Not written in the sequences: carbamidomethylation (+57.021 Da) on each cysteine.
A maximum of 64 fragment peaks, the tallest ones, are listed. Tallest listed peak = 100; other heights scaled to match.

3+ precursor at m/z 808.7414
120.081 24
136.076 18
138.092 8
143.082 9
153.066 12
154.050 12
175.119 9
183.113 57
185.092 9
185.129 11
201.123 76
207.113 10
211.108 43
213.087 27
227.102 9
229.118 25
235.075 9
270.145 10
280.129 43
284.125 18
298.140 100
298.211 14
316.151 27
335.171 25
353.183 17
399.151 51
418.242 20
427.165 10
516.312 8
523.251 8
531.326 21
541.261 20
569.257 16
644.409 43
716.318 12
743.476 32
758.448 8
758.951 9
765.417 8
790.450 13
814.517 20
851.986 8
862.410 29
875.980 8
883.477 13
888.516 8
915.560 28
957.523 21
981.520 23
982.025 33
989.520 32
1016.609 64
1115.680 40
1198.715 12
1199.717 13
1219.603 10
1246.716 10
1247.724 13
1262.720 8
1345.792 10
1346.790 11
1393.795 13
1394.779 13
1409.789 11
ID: EVSMPDADGLFM(+15.99)VTTAVIIRDK (confidence 0.99)
Modified residues: oxidation on M12 | Molecular formula: C105H174N26O35S2 | Theoretical neutral mass: 2423.2076 Da | Error: -2.2 ppm | Share of listed intensity explained: 62% | Backbone bonds with an ion: 15 of 21 | Protein match: Butyrophilin subfamily 2 member A1 (BTN2A1, Q7KYR7) | Taxon: Homo sapiens | Measured neutral mass: 2423.202 Da | Residues the ladder does not order: E1-V2, P5-D6, A7-D8, G9-L10, R20-K22
Ions assigned:
120.081: imm(F)
185.092: internal PD-CO
201.123: a2
211.108: b2-H2O
213.087: internal PD
229.118: b2
284.125: internal PDA
298.140: b3-H2O
316.151: b3
399.151: internal PDAD
418.242: y3
531.326: y4
569.257: internal PDADGL
644.409: y5
743.476: y6
758.448: y14-CH4SO^2+
758.951: y14-CH4SO^2+ 13C
790.450: y14^2+
814.517: y7
883.477: y16^2+
915.560: y8
957.523: y18-CH4SO^2+
989.520: y18^2+
1016.609: y9
1115.680: y10
1198.715: y11-CH4SO
1199.717: y11-CH4SO 13C
1262.720: y11
1345.792: y12-CH4SO
1346.790: y12-CH4SO 13C
1409.789: y12

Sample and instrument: This one is from Homo sapiens. The digestion used trypsin. Note that fragmentation was by HCD.